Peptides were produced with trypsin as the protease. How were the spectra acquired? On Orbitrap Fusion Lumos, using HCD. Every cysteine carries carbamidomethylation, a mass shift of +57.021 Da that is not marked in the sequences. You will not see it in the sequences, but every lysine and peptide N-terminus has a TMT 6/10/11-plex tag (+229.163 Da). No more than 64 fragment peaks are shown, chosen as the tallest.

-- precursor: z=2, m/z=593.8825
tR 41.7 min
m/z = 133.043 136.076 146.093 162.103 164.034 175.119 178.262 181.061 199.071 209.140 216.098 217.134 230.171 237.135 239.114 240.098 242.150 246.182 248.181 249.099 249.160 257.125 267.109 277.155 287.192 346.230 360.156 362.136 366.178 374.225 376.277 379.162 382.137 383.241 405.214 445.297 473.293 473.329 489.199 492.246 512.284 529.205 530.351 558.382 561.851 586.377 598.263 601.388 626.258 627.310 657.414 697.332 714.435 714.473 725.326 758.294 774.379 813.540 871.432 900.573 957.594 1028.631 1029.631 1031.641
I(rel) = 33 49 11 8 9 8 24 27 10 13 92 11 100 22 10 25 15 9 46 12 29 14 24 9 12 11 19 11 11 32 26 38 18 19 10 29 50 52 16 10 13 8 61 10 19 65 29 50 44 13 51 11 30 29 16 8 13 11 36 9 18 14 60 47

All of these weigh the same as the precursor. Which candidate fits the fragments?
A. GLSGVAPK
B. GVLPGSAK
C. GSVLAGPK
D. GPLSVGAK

C, which is GSVLAGPK. In terms of matched b and y ions, the counts are 5 for A, 3 for B, 13 for C and 3 for D.

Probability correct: 0.99
Explained peaks: 230.171 = tag ion, 242.150 = internal LAG, 287.192 = b(1), 346.230 = a(2), 374.225 = b(2), 376.277 = y(1), 445.297 = a(3), 473.293 = b(3), 473.329 = y(2), 530.351 = y(3), 558.382 = a(4), 586.377 = b(4), 601.388 = y(4), 657.414 = b(5), 714.435 = b(6), 714.473 = y(5), 813.540 = y(6), 900.573 = y(7)